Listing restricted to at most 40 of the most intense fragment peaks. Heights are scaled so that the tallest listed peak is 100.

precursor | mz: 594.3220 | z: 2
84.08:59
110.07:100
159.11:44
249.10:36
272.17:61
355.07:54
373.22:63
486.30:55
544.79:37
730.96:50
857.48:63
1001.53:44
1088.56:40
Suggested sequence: VSGSEK(gg)ITPR
Confidence in the match: high
Modifications: a diglycine remnant of ubiquitin on K6
Formula: C49H86N16O18
Calculated mass: 1186.6306 Da
Error: -1.0 ppm
Intensity explained: 58%
Bond coverage: 6 of 9
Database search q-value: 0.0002
Protein match: Anoctamin-6 (Ano6, Q6P9J9)
Species: Mus musculus
Residues the ladder does not order: G3-S4, E5-K6, P9-R10
What each peak is:
mz,ion
272.17,y(2)
373.22,y(3)
486.30,y(4)
857.48,y(6)
1001.53,y(8)
1088.56,y(9)
544.79,y(9)^2
159.11,a(2)

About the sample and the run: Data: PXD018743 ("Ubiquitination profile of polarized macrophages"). Source organism: Mus musculus. Sample details: material: macrophages; treatment: interleukin-4; extract: K-ε-GG ubiquitin remnant peptide enrichment. enzyme=trypsin. MS instrument: Q Exactive | fragmentation: HCD.